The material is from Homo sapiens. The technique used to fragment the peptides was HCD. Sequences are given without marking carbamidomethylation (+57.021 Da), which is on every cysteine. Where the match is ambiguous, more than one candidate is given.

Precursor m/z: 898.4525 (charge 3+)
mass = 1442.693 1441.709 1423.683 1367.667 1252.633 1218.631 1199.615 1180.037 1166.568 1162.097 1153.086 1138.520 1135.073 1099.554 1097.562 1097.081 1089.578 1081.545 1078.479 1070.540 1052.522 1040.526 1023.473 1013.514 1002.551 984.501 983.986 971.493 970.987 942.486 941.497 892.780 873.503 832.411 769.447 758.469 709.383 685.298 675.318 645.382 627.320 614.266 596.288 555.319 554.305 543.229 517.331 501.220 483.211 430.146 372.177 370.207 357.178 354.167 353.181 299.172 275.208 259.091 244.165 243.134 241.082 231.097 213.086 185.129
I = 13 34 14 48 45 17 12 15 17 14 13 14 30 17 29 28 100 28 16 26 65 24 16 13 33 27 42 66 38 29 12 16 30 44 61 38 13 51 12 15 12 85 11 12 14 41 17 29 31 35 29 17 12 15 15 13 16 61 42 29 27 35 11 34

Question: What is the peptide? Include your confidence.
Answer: EELELLKEDVQDYSEDLQEIKK
Conf.: confident
Close rivals: -

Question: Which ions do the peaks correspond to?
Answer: 231.097 = a2, 241.082 = b2-18, 243.134 = internal EL, 259.091 = b2, 275.208 = y2, 354.167 = b3-18, 357.178 = internal DLQ, 372.177 = b3, 483.211 = b4-18, 501.220 = b4, 517.331 = y4, 596.288 = b5-18, 709.383 = b6-18, 758.469 = y6, 873.503 = y7, 892.780 = prec-17(3+), 983.986 = y16(2+), 1002.551 = y8, 1040.526 = y17(2+), 1081.545 = b9-18, 1089.578 = y9, 1097.081 = y18(2+), 1099.554 = b9, 1153.086 = y19-17(2+), 1252.633 = y10, 1367.667 = y11, 1423.683 = b12-18, 1441.709 = b12

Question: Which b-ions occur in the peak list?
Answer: b2, b3, b4, b9 and b12.

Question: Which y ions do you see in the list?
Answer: y2, y4, y6, y7, y8, y9, y10, y11, y16, y17 and y18.

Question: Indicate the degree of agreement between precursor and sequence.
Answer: Taking 898.4516 as the calculated m/z, the error equals +1.0 ppm.

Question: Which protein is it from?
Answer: Mitochondrial proton/calcium exchanger protein (LETM1, O95202), residues 567 to 588.